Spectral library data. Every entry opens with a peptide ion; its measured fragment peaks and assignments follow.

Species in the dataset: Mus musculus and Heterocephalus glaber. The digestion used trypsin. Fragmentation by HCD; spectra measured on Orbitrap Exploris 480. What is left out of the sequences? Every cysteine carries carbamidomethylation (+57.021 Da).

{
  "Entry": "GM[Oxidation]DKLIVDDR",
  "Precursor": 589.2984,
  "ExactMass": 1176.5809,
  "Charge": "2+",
  "mz": [111.1236, 129.1020, 139.2960, 175.1194, 188.0379, 226.1187, 227.9367, 227.9677, 244.1317, 288.2043, 290.1462, 326.5137, 384.1876, 405.1709, 440.2455, 475.8765, 479.2628, 497.2730, 504.2415, 557.3002, 561.2723, 571.3064, 617.3281, 730.4055, 858.5074, 973.5436],
  "relInt": [102, 494, 96, 313, 116, 101, 999, 137, 131, 123, 817, 96, 111, 241, 119, 113, 191, 271, 332, 336, 270, 140, 740, 679, 180, 216],
  "assignment": ["", "", "", "y1", "", "", "", "", "int(DK)", "", "y2", "", "b4-CH4SO", "y3", "", "", "", "b5-CH4SO", "y4", "parent-CH4SO++", "b5", "", "y5", "y6", "y7", "y8"]
}
Estimated confidence: 99%